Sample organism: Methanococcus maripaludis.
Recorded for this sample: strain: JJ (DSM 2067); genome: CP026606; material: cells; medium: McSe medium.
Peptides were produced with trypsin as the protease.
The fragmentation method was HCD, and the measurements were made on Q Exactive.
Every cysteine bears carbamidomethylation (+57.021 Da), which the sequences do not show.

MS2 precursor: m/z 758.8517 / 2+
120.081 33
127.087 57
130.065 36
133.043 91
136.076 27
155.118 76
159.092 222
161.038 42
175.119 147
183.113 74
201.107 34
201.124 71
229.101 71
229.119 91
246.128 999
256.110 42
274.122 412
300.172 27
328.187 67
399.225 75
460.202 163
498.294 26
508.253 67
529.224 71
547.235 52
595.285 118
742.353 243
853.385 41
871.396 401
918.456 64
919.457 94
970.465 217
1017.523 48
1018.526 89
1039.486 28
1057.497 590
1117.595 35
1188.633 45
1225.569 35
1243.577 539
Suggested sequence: CLWSVEFSGFER
Est. probability: 0.99
Modified residues: only the fixed ones; Monoisotopic mass: 1515.6816 Da; Precursor mass error: +4.7 ppm; Bonds covered: 8 of 11; From protein: Elongation factor 2 (fusA, Q6LXI2); Order not fixed by the main ion series: C1-L2, G9-E11
Fragment assignments:
246.128 → a2
1057.497 → y9
1243.577 → y10
274.122 → b2
871.396 → y7
742.353 → y6
159.092 → immonium W
970.465 → y8
460.202 → b3
175.119 → y1
595.285 → y5
229.119 → VE internal
133.043 → a1
201.124 → VE-CO internal
529.224 → b4-H2O
508.253 → y4
547.235 → b4
256.110 → b2-H2O
853.385 → y7-H2O
1225.569 → y10-H2O
120.081 → immonium F
1039.486 → y9-H2O
300.172 → LW internal